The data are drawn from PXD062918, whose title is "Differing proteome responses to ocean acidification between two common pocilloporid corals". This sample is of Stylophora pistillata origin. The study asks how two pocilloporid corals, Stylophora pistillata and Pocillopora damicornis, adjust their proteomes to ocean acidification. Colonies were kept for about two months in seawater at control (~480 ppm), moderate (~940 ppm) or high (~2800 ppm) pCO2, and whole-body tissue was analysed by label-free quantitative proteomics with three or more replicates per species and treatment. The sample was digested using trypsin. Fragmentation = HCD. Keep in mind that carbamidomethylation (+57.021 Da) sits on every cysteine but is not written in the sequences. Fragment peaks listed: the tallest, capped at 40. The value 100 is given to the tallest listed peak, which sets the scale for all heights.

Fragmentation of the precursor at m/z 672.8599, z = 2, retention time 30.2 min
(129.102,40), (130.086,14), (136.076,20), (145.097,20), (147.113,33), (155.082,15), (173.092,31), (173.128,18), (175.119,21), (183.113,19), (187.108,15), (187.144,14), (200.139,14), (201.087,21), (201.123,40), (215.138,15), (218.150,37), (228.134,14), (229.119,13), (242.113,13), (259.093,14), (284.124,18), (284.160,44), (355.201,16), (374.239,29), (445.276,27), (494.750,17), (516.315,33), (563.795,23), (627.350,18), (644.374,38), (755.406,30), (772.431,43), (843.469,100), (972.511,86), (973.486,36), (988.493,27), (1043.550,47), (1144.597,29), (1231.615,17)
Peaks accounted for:
y1 +K	147.113
y2 +A	218.150
y4 +GV	374.239
y5 +A	445.276
y6 +A	516.315
y7 +Q	644.374
y8 +Q	772.431
y9 +A	843.469
y10 +E	972.511
y11 +A	1043.550
y12 +T	1144.597
y13 +S	1231.615
b2 +LS	201.123
y1-H2O	129.102
y1-NH3	130.086
y2-H2O	200.139
y7-NH3	627.350
y8-NH3	755.406
y12-H2O(2+)	563.795
b2-H2O	183.113
b3-H2O	284.160
b4-H2O	355.201
a2	173.128
int TA-CO	145.097
int TA-H2O	155.082
int TA	173.092
int AE	201.087
int AGV	228.134
Proposed sequence: LSTAEAQQAAGVAK
Estimated probability: 99%
Molecular formula: C56H97N17O21 | Monoisotopic mass: 1343.7045 Da | Share of listed intensity explained: 80% | Bond coverage: 12 of 13 | Source protein: Uncharacterized protein (AWC38_SpisGene1471, A0A2B4SYK6) | Organism: Stylophora pistillata | Stretches of unproven order: G11-V12